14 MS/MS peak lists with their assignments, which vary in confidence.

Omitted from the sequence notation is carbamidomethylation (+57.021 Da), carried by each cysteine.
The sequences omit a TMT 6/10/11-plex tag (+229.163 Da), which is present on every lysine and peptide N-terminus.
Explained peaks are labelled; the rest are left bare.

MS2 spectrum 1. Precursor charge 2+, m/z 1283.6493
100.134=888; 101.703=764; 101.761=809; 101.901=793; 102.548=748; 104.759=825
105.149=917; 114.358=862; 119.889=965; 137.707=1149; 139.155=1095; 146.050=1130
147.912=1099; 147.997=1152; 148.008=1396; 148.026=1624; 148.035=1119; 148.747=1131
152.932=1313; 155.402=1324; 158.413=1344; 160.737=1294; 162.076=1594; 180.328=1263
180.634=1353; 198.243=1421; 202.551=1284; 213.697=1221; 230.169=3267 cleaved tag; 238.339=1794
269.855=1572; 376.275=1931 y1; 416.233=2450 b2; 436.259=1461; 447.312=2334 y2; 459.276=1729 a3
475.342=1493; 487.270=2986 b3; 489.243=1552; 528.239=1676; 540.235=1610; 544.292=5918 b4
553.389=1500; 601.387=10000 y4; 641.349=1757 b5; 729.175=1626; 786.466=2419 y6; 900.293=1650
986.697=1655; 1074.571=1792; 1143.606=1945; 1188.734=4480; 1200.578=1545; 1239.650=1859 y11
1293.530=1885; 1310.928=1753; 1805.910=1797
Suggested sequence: GEAGPP[Oxidation]GP[Oxidation]AGFAGPP[Oxidation]GADGQPGAK - 0.30

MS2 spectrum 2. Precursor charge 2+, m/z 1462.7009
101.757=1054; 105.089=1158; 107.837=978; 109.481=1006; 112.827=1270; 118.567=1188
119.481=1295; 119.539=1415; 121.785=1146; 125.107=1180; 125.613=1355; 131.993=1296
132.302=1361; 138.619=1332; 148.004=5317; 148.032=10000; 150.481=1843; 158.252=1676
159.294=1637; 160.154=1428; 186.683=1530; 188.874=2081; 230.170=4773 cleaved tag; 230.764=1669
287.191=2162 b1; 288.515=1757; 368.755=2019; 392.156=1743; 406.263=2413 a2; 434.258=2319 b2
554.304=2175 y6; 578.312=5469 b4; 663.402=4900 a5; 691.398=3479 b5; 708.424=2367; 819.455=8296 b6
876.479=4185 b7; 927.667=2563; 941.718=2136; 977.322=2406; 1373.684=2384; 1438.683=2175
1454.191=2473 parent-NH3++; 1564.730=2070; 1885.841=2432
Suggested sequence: GFSGLQGPP[Oxidation]GSP[Oxidation]GSP[Oxidation]GEQGPSGASGPAGPR - 0.25

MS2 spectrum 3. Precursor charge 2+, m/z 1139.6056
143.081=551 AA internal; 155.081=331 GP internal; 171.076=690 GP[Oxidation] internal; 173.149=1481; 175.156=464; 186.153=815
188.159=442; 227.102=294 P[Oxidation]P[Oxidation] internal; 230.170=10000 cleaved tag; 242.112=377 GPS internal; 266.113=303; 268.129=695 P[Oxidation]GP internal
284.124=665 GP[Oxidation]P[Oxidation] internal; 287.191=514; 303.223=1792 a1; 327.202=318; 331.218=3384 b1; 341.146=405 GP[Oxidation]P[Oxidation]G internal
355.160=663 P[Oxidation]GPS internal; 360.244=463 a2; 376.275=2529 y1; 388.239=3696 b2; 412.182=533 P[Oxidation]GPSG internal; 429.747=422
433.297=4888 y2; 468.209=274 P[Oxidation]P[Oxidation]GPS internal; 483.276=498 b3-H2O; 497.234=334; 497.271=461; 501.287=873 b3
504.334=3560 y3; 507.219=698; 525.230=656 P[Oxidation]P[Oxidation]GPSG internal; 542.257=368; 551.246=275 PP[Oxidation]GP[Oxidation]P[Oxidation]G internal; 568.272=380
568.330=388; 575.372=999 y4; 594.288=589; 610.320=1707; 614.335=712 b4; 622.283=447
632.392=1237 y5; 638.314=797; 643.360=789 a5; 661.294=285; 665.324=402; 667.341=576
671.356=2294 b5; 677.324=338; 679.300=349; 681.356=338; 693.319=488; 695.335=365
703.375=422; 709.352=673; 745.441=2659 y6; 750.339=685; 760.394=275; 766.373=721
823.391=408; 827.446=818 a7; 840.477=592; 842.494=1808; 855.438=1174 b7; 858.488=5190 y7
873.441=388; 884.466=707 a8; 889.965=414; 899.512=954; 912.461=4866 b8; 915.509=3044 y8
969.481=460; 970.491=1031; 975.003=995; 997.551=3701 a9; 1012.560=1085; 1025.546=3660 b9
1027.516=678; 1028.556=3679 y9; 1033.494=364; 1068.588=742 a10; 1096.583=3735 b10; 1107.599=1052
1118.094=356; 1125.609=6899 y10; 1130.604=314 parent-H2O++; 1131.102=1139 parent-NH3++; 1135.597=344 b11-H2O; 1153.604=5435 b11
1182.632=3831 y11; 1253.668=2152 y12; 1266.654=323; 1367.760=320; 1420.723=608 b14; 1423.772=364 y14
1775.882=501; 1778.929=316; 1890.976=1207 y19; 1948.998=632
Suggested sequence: TGP[Oxidation]P[Oxidation]GPSGIAGPP[Oxidation]GP[Oxidation]P[Oxidation]GAAGK - 0.60; else TGP[Oxidation]P[Oxidation]GPSGIAGP[Oxidation]PGP[Oxidation]P[Oxidation]GAAGK - 0.15

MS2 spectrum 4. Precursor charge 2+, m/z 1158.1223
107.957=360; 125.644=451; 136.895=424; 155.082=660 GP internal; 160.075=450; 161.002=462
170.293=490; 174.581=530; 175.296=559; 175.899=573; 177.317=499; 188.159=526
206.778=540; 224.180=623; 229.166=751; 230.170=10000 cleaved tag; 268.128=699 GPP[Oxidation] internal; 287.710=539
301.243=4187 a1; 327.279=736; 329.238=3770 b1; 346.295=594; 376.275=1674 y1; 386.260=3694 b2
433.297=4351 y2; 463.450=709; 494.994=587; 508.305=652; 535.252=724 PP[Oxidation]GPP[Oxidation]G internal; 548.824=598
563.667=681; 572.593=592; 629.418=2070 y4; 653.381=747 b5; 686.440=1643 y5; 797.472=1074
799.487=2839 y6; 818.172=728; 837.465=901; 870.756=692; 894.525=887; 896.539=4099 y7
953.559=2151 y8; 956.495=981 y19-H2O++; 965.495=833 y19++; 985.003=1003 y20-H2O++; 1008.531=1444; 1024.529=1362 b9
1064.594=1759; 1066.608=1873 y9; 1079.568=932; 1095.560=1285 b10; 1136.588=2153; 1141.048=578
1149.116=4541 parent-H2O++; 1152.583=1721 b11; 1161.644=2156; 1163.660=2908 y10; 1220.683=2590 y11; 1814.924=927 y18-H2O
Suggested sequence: VGPP[Oxidation]GP[Oxidation]SGNAGPP[Oxidation]GPP[Oxidation]GPVGK - 0.70

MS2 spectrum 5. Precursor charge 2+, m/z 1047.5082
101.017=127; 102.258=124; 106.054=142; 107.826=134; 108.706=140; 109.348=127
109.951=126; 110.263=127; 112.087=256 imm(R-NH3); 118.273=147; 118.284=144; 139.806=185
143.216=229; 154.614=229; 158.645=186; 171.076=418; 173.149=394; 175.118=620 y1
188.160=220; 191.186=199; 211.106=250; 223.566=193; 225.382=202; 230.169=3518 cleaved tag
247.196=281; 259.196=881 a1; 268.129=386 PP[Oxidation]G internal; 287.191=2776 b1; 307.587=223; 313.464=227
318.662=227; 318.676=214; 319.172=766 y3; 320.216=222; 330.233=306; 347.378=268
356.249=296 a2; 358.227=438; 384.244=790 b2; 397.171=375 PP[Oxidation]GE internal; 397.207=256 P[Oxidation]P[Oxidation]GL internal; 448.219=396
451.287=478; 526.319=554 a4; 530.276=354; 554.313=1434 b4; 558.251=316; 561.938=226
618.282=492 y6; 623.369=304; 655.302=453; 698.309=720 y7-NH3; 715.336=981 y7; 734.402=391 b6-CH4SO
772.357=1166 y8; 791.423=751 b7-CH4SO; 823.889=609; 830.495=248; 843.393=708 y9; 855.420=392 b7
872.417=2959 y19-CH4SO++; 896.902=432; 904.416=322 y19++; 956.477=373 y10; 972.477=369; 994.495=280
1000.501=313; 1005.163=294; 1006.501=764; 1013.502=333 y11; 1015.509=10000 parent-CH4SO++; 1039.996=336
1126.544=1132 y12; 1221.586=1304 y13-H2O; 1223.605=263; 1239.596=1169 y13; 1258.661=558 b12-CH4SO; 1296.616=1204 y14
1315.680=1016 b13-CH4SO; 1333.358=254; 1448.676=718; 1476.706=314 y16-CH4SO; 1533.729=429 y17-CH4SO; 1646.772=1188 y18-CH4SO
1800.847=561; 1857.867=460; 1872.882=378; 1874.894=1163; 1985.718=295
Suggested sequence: GPP[Oxidation]GPM[Oxidation]GP[Oxidation]P[Oxidation]GLAGPP[Oxidation]GESGR - 0.55; else GPP[Oxidation]GP[Oxidation]MGP[Oxidation]P[Oxidation]GLAGPP[Oxidation]GESGR - 0.15

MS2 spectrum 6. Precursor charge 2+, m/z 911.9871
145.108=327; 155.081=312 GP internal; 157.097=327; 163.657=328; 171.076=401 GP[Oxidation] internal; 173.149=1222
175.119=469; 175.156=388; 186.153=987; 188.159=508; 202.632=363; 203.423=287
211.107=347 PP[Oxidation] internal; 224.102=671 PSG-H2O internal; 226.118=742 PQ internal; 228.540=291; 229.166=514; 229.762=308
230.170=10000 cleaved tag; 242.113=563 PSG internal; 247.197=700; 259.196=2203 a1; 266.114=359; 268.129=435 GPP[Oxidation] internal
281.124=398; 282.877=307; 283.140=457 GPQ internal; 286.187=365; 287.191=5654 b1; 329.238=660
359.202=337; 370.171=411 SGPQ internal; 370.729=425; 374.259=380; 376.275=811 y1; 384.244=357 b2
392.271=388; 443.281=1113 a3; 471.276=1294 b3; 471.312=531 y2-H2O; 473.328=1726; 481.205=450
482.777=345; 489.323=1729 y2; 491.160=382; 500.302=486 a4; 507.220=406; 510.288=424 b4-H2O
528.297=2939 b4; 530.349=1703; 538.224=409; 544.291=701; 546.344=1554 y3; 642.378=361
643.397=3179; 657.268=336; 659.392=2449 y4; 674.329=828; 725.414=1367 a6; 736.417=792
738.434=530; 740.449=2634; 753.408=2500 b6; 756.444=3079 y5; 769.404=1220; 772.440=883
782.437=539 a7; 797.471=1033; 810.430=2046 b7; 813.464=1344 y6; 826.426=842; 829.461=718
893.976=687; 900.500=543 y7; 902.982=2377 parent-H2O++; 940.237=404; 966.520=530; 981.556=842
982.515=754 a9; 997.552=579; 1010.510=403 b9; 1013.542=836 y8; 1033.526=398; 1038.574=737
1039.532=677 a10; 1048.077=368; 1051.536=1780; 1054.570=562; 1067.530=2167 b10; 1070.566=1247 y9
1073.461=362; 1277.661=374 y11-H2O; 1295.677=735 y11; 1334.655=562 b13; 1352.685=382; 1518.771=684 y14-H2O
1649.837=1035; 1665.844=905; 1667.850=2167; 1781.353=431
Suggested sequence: GPSGPQGP[Oxidation]SGPP[Oxidation]GP[Oxidation]K - 0.50; else GPSGP[Oxidation]QGPSGPP[Oxidation]GP[Oxidation]K - 0.20

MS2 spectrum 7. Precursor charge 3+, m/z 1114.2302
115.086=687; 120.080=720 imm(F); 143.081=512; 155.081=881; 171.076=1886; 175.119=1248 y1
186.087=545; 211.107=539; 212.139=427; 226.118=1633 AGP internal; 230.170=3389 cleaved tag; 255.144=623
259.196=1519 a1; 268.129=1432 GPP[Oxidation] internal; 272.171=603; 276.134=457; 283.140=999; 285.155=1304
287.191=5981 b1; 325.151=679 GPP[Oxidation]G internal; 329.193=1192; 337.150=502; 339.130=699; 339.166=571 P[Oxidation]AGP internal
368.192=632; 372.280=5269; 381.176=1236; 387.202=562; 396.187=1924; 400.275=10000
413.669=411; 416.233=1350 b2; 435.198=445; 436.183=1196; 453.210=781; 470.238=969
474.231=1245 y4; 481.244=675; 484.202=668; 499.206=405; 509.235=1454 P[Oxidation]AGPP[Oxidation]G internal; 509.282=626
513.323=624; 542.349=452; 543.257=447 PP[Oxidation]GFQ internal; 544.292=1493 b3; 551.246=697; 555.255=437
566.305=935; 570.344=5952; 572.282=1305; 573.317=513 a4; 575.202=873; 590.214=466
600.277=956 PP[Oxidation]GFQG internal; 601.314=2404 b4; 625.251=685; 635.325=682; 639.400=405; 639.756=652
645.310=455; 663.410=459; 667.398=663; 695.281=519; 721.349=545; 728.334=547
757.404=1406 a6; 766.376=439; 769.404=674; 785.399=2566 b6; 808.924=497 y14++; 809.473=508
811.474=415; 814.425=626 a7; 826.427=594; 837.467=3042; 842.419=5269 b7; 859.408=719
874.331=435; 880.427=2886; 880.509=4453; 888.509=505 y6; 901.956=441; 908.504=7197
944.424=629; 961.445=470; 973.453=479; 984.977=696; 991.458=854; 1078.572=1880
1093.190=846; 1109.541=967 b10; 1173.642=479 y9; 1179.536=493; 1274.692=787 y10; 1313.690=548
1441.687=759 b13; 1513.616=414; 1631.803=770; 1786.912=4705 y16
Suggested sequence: GEQGP[Oxidation]AGPP[Oxidation]GFQGLP[Oxidation]GPSGTTGEVGKP[Oxidation]GER - 0.40

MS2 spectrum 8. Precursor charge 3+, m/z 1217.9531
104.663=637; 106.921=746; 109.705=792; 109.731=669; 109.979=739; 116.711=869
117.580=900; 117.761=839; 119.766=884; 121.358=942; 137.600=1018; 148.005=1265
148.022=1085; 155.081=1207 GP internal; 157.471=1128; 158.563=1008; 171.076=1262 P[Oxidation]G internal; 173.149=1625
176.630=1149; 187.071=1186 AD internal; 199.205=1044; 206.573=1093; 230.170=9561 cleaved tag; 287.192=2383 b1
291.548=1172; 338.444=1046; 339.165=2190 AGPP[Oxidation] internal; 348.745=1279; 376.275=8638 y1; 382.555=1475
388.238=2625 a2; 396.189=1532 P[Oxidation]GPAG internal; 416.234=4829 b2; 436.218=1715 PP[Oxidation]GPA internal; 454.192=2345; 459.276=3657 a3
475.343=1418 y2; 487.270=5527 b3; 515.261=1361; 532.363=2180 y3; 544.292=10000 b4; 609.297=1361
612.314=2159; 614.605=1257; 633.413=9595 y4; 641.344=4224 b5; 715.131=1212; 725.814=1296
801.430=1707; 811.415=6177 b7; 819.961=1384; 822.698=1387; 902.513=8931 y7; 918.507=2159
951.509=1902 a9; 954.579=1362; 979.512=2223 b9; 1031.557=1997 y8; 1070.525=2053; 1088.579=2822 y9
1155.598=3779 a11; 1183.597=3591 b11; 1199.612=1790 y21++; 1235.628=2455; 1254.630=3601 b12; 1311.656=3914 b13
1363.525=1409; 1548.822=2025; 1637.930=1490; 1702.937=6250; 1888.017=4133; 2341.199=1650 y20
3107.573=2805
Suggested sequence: GEAGPP[Oxidation]GPAGFAGP[Oxidation]P[Oxidation]GADGQP[Oxidation]GAKGEPGDTGVK - 0.45; else GEAGPP[Oxidation]GPAGFAGPP[Oxidation]GADGQP[Oxidation]GAKGEP[Oxidation]GDTGVK - 0.30

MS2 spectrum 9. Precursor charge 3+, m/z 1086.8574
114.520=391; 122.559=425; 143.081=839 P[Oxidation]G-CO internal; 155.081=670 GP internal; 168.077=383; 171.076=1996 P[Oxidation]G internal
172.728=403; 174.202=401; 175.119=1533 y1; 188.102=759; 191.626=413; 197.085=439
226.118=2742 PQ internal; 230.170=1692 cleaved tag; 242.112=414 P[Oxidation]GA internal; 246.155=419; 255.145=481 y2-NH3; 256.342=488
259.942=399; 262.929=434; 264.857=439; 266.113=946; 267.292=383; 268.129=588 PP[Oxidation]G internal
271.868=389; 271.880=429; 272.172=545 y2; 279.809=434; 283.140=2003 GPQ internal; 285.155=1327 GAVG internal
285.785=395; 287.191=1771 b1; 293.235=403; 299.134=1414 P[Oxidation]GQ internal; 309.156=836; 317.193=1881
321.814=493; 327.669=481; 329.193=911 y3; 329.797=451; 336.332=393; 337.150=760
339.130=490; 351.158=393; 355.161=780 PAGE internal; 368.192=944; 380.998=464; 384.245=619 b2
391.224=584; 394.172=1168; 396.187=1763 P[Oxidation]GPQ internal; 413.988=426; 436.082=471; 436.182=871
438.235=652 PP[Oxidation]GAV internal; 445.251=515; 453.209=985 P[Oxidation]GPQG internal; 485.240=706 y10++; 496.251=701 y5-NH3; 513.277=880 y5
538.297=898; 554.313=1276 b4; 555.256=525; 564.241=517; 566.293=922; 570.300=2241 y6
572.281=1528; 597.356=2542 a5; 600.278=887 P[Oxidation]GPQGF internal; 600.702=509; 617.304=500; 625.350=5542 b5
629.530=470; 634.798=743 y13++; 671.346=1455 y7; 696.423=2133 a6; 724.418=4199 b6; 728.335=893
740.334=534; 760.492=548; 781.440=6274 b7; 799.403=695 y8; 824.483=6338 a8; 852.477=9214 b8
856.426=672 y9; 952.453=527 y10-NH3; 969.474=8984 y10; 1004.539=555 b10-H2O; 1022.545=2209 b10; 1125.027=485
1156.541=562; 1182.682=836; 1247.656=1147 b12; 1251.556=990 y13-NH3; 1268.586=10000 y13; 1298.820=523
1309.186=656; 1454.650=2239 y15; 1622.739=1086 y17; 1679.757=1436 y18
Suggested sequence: GPP[Oxidation]GAVGAP[Oxidation]GPQGFQGPAGEP[Oxidation]GEP[Oxidation]GQTGP[Oxidation]AGPR - 0.70

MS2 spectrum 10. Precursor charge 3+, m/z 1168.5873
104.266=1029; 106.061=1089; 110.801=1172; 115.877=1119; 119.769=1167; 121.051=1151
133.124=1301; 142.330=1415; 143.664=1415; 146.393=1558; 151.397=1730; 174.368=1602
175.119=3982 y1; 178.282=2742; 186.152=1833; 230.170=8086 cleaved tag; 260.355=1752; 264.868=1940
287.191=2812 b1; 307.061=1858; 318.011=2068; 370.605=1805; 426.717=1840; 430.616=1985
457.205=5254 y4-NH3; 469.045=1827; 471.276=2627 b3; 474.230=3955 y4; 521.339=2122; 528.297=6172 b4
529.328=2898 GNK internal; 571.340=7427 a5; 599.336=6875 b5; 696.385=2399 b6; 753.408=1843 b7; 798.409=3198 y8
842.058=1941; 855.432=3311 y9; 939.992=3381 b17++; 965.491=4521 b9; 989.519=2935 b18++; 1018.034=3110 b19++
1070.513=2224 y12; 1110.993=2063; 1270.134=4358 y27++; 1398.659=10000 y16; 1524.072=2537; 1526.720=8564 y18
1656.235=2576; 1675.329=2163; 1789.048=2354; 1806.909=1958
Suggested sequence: GPSGAPGPDGNKGEAGAVGAP[Oxidation]GSAGASGPGGLP[Oxidation]GER - 0.35

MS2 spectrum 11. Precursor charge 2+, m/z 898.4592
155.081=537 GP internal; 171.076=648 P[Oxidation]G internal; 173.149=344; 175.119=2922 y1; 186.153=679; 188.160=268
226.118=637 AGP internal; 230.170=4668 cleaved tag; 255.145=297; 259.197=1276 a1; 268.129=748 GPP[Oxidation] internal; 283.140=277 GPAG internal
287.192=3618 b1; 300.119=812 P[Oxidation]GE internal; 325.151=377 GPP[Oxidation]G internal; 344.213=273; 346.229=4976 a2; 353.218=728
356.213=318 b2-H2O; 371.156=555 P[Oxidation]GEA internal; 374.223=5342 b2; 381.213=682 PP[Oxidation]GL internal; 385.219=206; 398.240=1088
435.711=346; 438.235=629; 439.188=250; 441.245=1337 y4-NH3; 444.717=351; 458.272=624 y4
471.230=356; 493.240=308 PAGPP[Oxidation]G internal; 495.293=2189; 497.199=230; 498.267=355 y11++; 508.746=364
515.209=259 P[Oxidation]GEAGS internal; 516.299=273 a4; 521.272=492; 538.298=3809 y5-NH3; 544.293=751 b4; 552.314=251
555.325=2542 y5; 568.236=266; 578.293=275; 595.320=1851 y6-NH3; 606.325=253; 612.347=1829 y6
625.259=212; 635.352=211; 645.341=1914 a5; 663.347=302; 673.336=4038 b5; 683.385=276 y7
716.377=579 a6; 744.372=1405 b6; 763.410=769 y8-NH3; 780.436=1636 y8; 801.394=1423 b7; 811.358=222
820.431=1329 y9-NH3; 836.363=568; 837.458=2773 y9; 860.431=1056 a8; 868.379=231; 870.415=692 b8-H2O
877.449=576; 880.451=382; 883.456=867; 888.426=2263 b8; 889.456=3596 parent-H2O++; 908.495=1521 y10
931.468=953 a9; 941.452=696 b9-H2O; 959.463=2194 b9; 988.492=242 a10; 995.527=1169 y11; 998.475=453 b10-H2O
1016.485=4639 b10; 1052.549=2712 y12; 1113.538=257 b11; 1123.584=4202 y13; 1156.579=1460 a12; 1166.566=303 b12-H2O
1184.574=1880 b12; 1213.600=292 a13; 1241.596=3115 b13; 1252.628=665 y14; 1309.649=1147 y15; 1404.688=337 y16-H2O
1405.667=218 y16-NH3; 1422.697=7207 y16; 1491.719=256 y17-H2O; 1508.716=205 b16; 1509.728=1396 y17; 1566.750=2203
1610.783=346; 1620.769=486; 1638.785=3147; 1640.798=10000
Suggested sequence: GSP[Oxidation]GEAGSAGPAGPP[Oxidation]GLR - 0.75

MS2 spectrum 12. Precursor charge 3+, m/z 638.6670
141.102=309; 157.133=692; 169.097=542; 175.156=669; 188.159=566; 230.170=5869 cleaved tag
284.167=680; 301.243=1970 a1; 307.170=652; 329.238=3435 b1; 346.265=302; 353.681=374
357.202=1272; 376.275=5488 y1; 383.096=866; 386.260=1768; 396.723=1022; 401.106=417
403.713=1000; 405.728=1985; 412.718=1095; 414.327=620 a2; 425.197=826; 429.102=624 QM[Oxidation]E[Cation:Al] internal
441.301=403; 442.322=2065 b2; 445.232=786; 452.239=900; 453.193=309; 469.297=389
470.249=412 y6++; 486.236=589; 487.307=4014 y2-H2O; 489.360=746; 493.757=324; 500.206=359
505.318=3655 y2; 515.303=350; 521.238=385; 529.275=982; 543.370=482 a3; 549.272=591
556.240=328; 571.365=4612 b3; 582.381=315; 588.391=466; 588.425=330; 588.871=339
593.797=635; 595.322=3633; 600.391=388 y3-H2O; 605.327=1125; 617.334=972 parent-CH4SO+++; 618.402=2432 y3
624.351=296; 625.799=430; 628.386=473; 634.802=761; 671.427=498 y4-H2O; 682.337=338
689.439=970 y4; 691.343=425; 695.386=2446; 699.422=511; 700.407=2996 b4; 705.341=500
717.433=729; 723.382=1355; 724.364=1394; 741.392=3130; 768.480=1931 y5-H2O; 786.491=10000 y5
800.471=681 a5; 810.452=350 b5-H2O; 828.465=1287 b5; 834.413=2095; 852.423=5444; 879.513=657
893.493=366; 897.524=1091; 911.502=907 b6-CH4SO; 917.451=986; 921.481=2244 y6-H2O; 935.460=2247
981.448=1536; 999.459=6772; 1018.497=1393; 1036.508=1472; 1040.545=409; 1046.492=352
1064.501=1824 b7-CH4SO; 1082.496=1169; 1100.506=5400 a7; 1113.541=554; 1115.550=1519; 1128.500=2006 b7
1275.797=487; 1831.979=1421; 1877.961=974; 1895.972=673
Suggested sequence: VIEEQM[Oxidation]EPALEK, carrying an aluminium ion in place of three protons (+23.958 Da) at an undetermined site - 0.90
Protein's organism: Mus musculus

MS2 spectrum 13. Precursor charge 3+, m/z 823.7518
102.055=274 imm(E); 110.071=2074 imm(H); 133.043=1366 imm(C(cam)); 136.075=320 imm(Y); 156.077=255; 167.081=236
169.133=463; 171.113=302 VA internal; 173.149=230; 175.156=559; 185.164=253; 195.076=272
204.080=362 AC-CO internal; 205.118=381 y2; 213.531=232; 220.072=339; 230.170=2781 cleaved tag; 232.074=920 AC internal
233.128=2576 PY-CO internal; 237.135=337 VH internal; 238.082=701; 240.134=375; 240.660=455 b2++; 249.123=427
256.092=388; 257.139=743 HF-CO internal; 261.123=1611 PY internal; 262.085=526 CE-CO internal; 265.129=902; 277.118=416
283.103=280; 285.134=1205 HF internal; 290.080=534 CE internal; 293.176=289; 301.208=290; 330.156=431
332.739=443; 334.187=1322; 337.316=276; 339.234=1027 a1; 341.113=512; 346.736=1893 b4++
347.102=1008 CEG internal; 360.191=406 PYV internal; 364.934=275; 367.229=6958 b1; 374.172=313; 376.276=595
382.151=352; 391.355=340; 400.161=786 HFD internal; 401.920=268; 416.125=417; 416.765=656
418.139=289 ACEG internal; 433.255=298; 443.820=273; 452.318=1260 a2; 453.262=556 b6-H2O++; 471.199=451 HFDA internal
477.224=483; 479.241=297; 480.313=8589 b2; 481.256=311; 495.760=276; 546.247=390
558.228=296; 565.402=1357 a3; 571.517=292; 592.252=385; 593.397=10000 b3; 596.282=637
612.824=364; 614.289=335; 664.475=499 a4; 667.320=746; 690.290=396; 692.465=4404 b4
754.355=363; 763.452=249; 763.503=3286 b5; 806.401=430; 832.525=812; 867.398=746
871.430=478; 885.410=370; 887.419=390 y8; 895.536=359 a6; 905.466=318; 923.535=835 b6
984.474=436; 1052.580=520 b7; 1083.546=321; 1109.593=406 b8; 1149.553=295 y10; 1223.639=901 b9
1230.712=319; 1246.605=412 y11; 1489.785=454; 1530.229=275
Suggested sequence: HIIVACEGNPYVP[Oxidation]VHFDASV - 0.35; else HIIVACEGNP[Oxidation]YVPVHFDASV - 0.25; else HIIVACEGNPYVPVH[Oxidation]FDASV - 0.05

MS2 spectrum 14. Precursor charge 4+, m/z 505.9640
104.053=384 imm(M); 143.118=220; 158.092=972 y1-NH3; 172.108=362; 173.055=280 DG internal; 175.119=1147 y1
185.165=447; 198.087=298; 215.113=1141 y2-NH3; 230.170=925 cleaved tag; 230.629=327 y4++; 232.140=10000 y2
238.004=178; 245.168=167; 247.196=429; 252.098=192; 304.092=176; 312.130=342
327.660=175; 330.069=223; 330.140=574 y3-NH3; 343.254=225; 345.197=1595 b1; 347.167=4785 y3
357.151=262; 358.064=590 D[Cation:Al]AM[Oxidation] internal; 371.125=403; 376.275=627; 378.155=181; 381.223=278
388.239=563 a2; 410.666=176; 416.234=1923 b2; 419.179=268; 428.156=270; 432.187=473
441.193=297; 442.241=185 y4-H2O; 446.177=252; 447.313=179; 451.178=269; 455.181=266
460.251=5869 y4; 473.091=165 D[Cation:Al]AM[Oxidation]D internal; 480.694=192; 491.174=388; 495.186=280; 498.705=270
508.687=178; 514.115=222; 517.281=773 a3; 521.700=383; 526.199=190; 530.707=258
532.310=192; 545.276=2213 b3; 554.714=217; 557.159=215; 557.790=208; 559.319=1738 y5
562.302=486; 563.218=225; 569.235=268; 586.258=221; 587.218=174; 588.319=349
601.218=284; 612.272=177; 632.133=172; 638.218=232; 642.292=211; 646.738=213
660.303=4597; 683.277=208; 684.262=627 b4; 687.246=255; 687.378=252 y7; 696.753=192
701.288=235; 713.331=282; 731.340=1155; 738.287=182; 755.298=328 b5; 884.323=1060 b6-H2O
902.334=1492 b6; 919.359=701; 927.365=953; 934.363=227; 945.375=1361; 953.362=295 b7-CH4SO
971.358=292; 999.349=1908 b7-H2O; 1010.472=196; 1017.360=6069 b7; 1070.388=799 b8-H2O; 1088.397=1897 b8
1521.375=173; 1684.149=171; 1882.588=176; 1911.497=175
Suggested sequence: DAEDAM[Oxidation]DAMDGAVLDGR plus an aluminium ion in place of three protons (+23.958 Da), site not determined - 0.90
Protein's organism: Mus musculus

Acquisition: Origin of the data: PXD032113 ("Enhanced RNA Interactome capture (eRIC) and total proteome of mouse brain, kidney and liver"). The sample originates from Mus musculus. The digesting enzyme was trypsin. Instrument = Orbitrap Fusion Lumos.